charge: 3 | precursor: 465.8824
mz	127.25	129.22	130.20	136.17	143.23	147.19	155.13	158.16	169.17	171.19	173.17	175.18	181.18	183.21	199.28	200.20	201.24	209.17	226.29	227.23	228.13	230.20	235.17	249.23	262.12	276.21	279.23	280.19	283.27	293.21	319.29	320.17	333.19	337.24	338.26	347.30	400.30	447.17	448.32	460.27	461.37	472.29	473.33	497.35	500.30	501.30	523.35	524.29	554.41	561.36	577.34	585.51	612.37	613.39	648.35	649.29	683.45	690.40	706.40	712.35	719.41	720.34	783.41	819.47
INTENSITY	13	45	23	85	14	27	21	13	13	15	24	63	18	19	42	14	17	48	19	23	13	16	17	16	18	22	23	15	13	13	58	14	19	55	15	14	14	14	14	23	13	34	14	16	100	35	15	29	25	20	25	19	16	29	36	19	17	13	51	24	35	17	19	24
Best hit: HAQYIASTSM(+15.99)DR [confident, 98%]
Mods: oxidation on M10; Formula: C57H90N18O21S; Monoisotopic mass: 1394.6249 Da; Precursor error: +0.4 ppm; Matched intensity: 34%; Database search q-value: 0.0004; Protein: Pre-mRNA-processing factor 19 (408750, A0A7M7R4T2); Position in protein: 485-496; Taxon: Apis mellifera; Order taken from the database: H1-A2, S7-T8, S9-D11
Peaks accounted for:
b4 500.30
imm(Y) 136.17
y1 175.18
b3 337.24
b2 209.17
b4 iso1 501.30
b5 613.39
y4 524.29
y6 712.35
precursor-H2O+++ 460.27
y7 783.41
a2 181.18
b3++ 169.17
y1-NH3 158.16

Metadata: Biological source: Apis mellifera. Sample details: material: hemocytes; extract: cell-surface tryptic shaving peptides. The digesting enzyme was trypsin. Which instrument and fragmentation? Orbitrap Exploris 240 and HCD. Fragment masses are of low resolution, good to about 0.5 m/z.